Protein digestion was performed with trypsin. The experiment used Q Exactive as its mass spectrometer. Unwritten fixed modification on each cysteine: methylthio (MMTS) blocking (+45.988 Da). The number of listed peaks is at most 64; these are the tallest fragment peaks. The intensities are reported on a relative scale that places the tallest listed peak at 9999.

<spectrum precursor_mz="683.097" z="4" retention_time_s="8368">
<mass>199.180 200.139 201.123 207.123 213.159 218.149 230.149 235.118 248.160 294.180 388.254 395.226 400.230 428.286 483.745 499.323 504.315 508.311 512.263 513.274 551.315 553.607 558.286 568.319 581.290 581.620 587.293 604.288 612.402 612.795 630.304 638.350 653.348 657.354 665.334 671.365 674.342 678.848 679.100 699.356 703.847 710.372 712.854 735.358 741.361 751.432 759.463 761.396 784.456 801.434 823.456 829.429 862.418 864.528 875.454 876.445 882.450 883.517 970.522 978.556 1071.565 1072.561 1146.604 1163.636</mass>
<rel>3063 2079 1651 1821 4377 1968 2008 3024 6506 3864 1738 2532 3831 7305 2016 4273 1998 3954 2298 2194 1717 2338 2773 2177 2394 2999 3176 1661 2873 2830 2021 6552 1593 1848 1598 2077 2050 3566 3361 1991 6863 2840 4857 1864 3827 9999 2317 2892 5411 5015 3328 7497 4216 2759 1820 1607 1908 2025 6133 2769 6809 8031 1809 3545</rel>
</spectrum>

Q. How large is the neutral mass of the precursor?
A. 2728.359 Da = 4 × (m/z − 1.00728).

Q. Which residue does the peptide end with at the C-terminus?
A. Lysine (K).

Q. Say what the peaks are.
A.
201.123: SL internal
207.123: PH-CO internal
230.149: y2-H2O
235.118: PH internal
248.160: y2
395.226: y3
400.230: b4
483.745: b9 2+
508.311: y4
512.263: b10 2+
553.607: b16 3+
568.319: b6
587.293: b17 3+
604.288: b12-NH3 2+
612.795: b12 2+
653.348: y11 2+
665.334: b7-NH3
678.848: parent-NH3 4+
679.100: parent-NH3 4+ M+1
703.847: b14-H2O 2+
710.372: y6
712.854: b14 2+
741.361: b21 3+
801.434: a8
823.456: y7
829.429: b8
882.450: y16 2+
970.522: y8
1071.565: y9
1072.561: y9 M+1

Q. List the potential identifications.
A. RGSVPANFHGNSLSPHTFISDLFTK
Probability correct: 0.99

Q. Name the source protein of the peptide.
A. Arrestin-related trafficking adapter 6 (ALY1, P36117), residues 218 to 242.